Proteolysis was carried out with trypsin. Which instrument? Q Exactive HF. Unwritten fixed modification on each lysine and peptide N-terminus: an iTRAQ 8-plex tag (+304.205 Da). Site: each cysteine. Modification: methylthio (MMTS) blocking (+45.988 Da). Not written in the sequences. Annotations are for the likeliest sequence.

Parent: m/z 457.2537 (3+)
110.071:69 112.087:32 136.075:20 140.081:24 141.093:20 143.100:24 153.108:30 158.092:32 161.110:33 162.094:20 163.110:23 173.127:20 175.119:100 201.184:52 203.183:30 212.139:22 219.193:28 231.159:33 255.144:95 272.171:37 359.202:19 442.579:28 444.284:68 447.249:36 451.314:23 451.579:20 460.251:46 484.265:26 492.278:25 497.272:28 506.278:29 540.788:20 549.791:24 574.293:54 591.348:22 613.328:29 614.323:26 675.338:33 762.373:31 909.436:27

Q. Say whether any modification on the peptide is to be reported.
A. No, none.

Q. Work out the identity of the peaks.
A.
175.119	y1 +R
272.171	y2 +P
359.202	y3 +S
460.251	y4 +T
574.293	y5 +N
675.338	y6 +T
762.373	y7 +S
909.436	y8 +F
231.159	b1++ +R
506.278	b6++
549.791	b7++ +S
158.092	y1-NH3
255.144	y2-NH3
591.348	b2-NH3
497.272	b6-H2O++
540.788	b7-H2O++
451.579	precursor-NH3+++
112.087	R-NH3 immonium

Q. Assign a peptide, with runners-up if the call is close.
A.
1. RFSTNTSPR, almost certain